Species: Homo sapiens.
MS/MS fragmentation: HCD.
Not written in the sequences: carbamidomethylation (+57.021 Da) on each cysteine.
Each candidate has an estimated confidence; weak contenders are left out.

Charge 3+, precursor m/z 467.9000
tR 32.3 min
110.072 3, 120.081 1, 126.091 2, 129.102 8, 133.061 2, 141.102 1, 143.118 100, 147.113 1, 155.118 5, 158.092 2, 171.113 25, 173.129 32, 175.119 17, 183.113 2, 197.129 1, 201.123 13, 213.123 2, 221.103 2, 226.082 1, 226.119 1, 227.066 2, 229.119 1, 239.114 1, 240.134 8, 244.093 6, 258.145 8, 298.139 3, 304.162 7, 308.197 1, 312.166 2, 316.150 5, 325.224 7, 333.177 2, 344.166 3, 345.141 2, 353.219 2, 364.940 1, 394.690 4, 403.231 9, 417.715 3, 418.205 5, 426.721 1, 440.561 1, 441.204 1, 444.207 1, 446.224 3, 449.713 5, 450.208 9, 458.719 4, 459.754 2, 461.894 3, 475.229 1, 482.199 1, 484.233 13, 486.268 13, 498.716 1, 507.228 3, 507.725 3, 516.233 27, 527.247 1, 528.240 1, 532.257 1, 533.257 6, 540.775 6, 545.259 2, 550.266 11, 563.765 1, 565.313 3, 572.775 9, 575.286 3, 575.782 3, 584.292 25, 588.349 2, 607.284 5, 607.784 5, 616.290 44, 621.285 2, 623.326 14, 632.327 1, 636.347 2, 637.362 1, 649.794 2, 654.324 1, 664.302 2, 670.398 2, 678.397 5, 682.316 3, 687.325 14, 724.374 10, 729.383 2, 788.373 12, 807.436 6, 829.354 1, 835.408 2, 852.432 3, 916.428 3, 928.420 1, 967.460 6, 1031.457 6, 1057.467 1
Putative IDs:
- GLSLDQTHM(+15.99)VER | 0.99
Modifications: oxidation on M9; Molecular formula: C57H96N18O21S; Mass error: +4.5 ppm; Explained intensity: 83%; Measured neutral mass: 1400.678 Da; Residues whose order the peaks leave open: G1-L2
Ion assignments: 175.119: y1, 304.162: y2, 403.231: y3, 550.266: y4, 687.325: y5, 344.166: y5^2+, 788.373: y6, 394.690: y6^2+, 916.428: y7, 458.719: y7^2+, 1031.457: y8, 516.233: y8^2+, 572.775: y9^2+, 616.290: y10^2+, 171.113: b2, 258.145: b3, 158.092: y1-17, 486.268: y4-64, 532.257: y4-18, 623.326: y5-64, 312.166: y5-64^2+, 724.374: y6-64, 852.432: y7-64, 426.721: y7-64^2+, 449.713: y7-18^2+, 450.208: y7-17^2+, 967.460: y8-64, 484.233: y8-64^2+, 507.228: y8-18^2+, 507.725: y8-17^2+, 540.775: y9-64^2+, 563.765: y9-18^2+, 584.292: y10-64^2+, 607.284: y10-18^2+, 607.784: y10-17^2+, 240.134: b3-18, 353.219: b4-18, 418.205: b8-17^2+, 143.118: a2, 461.894: p-18^3+, 173.129: internal-LS-28, 183.113: internal-LS-18, 201.123: internal-LS, 221.103: internal-TH-18, 229.119: internal-LD, 239.114: internal-TH, 244.093: internal-DQ, 298.139: internal-SLD-18, 316.150: internal-SLD, 345.141: internal-DQT, 444.207: internal-SLDQ, 482.199: internal-DQTH, 110.072: Imm-H